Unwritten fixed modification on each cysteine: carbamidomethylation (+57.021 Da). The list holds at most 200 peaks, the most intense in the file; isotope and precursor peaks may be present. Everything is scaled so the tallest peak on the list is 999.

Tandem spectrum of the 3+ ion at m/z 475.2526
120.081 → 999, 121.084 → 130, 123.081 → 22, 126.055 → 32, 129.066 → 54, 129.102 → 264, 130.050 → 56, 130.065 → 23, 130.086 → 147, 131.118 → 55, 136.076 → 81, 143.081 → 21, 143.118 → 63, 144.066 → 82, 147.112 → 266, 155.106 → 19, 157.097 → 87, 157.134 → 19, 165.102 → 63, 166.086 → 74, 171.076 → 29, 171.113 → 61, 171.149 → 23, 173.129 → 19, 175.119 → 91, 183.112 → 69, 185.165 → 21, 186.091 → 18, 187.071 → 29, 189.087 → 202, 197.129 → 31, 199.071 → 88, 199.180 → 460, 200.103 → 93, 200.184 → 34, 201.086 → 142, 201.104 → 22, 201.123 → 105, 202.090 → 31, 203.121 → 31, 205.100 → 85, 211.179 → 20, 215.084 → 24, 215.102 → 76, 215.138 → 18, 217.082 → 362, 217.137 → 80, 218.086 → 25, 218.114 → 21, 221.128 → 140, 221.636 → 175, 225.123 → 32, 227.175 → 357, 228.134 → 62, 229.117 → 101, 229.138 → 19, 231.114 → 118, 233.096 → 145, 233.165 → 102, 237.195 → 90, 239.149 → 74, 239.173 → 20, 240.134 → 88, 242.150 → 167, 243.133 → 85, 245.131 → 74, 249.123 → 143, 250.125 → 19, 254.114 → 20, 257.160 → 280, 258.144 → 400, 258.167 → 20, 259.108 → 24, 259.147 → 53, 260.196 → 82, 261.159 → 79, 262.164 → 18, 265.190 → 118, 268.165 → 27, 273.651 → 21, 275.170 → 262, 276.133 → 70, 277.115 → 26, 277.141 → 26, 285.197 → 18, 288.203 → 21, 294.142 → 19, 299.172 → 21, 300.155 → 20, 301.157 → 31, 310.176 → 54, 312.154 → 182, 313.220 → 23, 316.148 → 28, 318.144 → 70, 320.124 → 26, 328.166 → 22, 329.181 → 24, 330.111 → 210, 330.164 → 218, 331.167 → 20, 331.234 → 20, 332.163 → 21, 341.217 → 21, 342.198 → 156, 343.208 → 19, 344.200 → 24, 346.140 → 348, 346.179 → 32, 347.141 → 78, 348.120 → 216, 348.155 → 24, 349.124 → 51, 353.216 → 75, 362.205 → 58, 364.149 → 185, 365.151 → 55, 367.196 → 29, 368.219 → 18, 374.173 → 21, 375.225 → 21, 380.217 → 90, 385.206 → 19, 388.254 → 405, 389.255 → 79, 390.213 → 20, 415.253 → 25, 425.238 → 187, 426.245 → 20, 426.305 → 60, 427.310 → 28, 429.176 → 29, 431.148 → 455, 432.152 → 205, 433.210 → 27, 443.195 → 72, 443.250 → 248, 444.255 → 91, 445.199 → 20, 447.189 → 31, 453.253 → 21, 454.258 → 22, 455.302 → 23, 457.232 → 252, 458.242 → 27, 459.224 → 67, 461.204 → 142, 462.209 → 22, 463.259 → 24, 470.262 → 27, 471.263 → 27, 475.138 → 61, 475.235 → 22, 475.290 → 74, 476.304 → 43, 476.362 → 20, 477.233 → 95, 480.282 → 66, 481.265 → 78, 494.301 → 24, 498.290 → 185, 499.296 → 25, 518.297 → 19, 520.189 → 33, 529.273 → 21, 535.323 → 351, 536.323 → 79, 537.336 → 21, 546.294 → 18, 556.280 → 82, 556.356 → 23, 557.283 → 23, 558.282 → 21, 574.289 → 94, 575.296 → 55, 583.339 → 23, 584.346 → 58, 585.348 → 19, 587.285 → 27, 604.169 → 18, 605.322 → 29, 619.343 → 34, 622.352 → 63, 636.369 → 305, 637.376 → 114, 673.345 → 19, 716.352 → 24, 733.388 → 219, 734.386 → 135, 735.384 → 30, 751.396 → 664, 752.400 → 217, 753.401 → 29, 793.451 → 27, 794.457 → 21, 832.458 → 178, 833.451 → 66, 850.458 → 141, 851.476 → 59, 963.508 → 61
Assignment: LLDTMVDTFLQK
Reliability: confident
Backbone bonds with an ion: 10 of 11
Protein: Polyamine-modulated factor 1 (PMF1, Q6P1K2)
Location: 37-48
Neutral mass: 1422.736 Da
Labelled peaks: 147.112 y1, 275.170 y2, 388.254 y3, 535.323 y4, 268.165 y4++, 636.369 y5, 751.396 y6, 850.458 y7, 227.175 b2, 342.198 b3, 443.250 b4, 574.289 b5, 129.102 y1-H2O, 130.086 y1-NH3, 257.160 y2-H2O, 258.144 y2-NH3, 518.297 y4-NH3, 619.343 y5-NH3, 310.176 y5-NH3++, 733.388 y6-H2O, 367.196 y6-H2O++, 832.458 y7-H2O, 425.238 b4-H2O, 556.280 b5-H2O, 199.180 a2, 415.253 a4, 546.294 a5, 189.087 int. DT-CO, 199.071 int. DT-H2O, 201.123 int. LD-CO, 203.121 int. MV-CO, 205.100 int. TM-CO, 215.084 int. TM-H2O, 215.102 int. VD, 217.082 int. DT, 221.128 int. TF-CO, 229.117 int. LD, 231.114 int. MV, 233.096 int. TM, 233.165 int. FL-CO, 242.150 int. LQ, 249.123 int. TF, 261.159 int. FL, 312.154 int. LDT-H2O, 316.148 int. VDT, 330.111 int. DTM-H2O, 330.164 int. LDT, 332.163 int. TMV, 346.140 int. MVD, 348.120 int. DTM, 362.205 int. TFL, 364.149 int. DTF, 447.189 int. DTMV, 461.204 int. LDTM, 477.233 int. DTFL, 120.081 immonium F, 121.084 immonium F isotope, 200.184 a2 isotope, 218.086 int. DT isotope, 250.125 int. TF isotope, 259.147 y2-NH3 isotope, 262.164 int. FL isotope, 331.167 int. LDT isotope, 347.141 int. MVD isotope, 349.124 int. DTM isotope, 365.151 int. DTF isotope, 389.255 y3 isotope, 426.245 b4-H2O isotope, 444.255 b4 isotope, 462.209 int. LDTM isotope, 536.323 y4 isotope, 557.283 b5-H2O isotope, 575.296 b5 isotope, 637.376 y5 isotope, 734.386 y6-H2O isotope, 735.384 y6-H2O 2nd isotope, 752.400 y6 isotope, 753.401 y6 2nd isotope

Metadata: Species sampled: Homo sapiens. Cleaved with trypsin. Acquired with HCD fragmentation.